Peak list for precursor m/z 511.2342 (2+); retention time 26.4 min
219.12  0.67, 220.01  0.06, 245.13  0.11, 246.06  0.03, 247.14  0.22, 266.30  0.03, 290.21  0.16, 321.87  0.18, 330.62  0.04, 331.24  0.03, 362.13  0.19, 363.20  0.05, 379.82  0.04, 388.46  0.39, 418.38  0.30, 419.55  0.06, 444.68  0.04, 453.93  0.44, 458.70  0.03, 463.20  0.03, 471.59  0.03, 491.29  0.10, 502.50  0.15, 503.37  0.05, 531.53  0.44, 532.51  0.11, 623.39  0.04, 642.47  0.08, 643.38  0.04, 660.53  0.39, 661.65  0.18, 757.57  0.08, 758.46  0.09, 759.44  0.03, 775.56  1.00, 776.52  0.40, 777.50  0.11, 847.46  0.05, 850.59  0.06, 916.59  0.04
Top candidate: DMDELKDR - 99%
Modifications: none
Chemical formula: C40H68N12O17S
Theoretical neutral mass: 1020.4546 Da
Precursor error: -0.7 ppm
Measured neutral mass: 1020.454 Da
Cleavage: one end was not made by the enzyme
Residues the ladder does not order: none
Peak assignments:
- a2, 219.12
- b2, 247.14
- y4²⁺, 266.30
- y2, 290.21
- y5-H2O²⁺, 321.87
- b3, 362.13
- b3 M+1, 363.20
- y6²⁺, 388.46
- y3, 418.38
- y3 M+1, 419.55
- y7²⁺, 453.93
- a4, 463.20
- b4, 491.29
- precursor-H2O²⁺, 502.50
- y4, 531.53
- y4 M+1, 532.51
- y5-H2O, 642.47
- y5, 660.53
- y5 M+1, 661.65
- y6-H2O, 757.57
- y6-NH3, 758.46
- y6-NH3 M+1, 759.44
- y6, 775.56
- y6 M+1, 776.52
- b7, 847.46

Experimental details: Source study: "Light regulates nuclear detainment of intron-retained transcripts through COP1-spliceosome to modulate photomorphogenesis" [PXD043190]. Sample origin: Arabidopsis thaliana. The sample: genotype: DCS4 overexpression (Flag tag); treatment: immunoprecipitation bait DCS4 (Flag tag). Peptides were generated by digestion with trypsin. Setup: Orbitrap Fusion, HCD. Fragment masses are of low resolution, good to about 0.5 m/z.